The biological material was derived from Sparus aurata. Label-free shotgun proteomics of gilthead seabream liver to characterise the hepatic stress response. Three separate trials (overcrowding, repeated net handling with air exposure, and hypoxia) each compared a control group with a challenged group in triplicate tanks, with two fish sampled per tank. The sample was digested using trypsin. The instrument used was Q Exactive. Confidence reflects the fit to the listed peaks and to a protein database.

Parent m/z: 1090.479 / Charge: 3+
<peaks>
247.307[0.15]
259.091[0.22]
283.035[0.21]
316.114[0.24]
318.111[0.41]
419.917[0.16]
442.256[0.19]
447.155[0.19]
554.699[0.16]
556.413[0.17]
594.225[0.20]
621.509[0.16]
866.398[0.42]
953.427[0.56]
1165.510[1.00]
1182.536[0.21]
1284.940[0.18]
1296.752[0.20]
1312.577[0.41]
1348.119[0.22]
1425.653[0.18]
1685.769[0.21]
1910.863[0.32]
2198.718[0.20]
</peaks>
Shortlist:
- MGEEEFWANQHPQPYIFPDSPGGTSYER, probability 90%
Elemental formula: C147H201N37O47S
Calculated mass: 3268.4196 Da
Intensity explained: 63%
Bonds covered: 9 of 27
Taxon: Sparus aurata
Precursor neutral mass: 3268.415 Da
Stretches of unproven order: M1-E3, E5-H11, P12-Q13, P14-Y15, P18-D19, P21-R28
Assignments: 866.398 = y8 | 953.427 = y9 | 1165.510 = y11 | 1312.577 = y12 | 1425.653 = y13 | 1685.769 = y15 | 1910.863 = y17 | 318.111 = b3 | 447.155 = b4 | 259.091 = int. EE | 316.114 = int. GEE